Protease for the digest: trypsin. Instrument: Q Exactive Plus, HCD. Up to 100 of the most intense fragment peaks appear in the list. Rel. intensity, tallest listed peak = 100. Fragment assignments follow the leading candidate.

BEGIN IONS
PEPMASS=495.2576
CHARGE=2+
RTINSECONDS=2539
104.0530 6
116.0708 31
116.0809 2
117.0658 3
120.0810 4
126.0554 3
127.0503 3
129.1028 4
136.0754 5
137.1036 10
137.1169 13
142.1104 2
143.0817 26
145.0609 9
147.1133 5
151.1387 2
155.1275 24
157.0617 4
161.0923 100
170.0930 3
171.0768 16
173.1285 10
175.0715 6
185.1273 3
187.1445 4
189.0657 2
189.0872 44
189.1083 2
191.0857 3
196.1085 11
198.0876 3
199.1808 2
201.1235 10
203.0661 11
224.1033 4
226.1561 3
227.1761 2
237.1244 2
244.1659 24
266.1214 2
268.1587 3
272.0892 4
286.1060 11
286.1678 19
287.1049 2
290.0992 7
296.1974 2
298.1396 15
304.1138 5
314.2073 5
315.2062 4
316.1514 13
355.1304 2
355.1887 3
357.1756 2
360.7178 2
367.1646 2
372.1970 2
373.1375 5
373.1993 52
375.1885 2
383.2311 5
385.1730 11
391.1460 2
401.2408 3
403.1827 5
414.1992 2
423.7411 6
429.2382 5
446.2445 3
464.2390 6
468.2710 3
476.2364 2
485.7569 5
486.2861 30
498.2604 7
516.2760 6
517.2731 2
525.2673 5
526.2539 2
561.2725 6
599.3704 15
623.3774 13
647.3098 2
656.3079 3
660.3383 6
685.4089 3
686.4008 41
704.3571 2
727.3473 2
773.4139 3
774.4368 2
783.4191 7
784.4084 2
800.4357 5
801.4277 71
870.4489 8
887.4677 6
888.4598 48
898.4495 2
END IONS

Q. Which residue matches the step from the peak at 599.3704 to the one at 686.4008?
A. Peak-to-peak difference 87.0304; matches serine (S), residue mass 87.0320.

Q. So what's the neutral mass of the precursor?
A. That works out to 988.501 Da: (m/z − 1.00728) × 2.

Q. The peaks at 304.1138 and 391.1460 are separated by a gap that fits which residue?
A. Difference 87.0322, in line with serine (S) (residue mass 87.0320).

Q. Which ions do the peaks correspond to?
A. imm. M at 104.0530 | y1-H2O at 137.1169 | y1 at 155.1275 | a2 at 161.0923 | b2-H2O at 171.0768 | internal SL-CO at 173.1285 | internal SD-CO at 175.0715 | b2 at 189.0872 | internal LL-CO at 199.1808 | internal SL at 201.1235 | internal SD at 203.0661 | internal LL at 227.1761 | y2-H2O at 268.1587 | internal SDS-H2O at 272.0892 | b3-H2O at 286.1060 | y2 at 286.1678 | internal SDS at 290.0992 | internal SLL-H2O at 296.1974 | internal DSL-H2O at 298.1396 | b3 at 304.1138 | internal SLL at 314.2073 | internal DSL at 316.1514 | y3-H2O at 355.1887 | b4-H2O at 373.1375 | y3 at 373.1993 | b4 at 391.1460 | internal SLLS at 401.2408 | internal SDSL at 403.1827 | internal DSLL at 429.2382 | y4-H2O at 468.2710 | y4 at 486.2861 | y5 at 599.3704 | y6 at 686.4008 | y7-H2O at 783.4191 | y7-NH3 at 784.4084 | y7 at 801.4277 | y8-H2O at 870.4489 | y8 at 888.4598

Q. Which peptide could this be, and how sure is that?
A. TSDSLLSMK[+8.0142]
Confidence in the match: confident, 99%
Alternatives: none close

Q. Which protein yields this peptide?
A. Fanconi anemia group I protein (FANCI, Q9NVI1), residues 800 to 808.

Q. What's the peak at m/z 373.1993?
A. The identity of the m/z 373.1993 peak is y3: the last 3 residues (SMK), charge 1+.